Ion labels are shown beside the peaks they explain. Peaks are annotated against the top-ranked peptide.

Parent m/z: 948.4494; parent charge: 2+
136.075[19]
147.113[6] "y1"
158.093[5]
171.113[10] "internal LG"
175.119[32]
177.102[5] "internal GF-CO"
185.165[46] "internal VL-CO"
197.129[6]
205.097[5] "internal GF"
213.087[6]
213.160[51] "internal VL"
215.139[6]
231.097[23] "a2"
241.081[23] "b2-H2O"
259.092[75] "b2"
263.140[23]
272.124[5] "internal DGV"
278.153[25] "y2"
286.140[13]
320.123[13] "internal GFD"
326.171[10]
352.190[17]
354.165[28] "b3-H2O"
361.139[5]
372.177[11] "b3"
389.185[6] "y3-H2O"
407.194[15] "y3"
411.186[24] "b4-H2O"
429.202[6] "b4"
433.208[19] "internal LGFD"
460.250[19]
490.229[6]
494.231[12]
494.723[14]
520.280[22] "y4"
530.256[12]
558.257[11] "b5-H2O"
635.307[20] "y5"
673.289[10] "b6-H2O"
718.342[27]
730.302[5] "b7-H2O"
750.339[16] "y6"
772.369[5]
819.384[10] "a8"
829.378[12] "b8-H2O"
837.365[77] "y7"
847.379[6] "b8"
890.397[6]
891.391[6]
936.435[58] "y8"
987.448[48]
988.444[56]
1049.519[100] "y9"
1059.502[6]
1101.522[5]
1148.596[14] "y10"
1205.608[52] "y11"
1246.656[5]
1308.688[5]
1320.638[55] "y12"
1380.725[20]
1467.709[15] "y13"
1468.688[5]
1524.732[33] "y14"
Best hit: EELGFDGVLVSDDLEMK
Match confidence: 0.99
Competing matches: none found
Modified residues: none
Cleavages seen: 15 of 16
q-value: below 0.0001
From protein: Glycosyl hyrolase, family 3 (MXAN_6621, Q1CXY4)
Position in protein: 246-262
Protein's organism: Myxococcus xanthus
Measured neutral mass: 1894.884 Da
Residues the ladder does not order: none

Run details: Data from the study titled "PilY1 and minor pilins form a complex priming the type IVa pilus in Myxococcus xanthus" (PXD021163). Source organism: Myxococcus xanthus DK 1622. Experimental condition: strain: DK1622 derivative. Cleaved with trypsin. Tandem mass spectra were obtained on Q Exactive.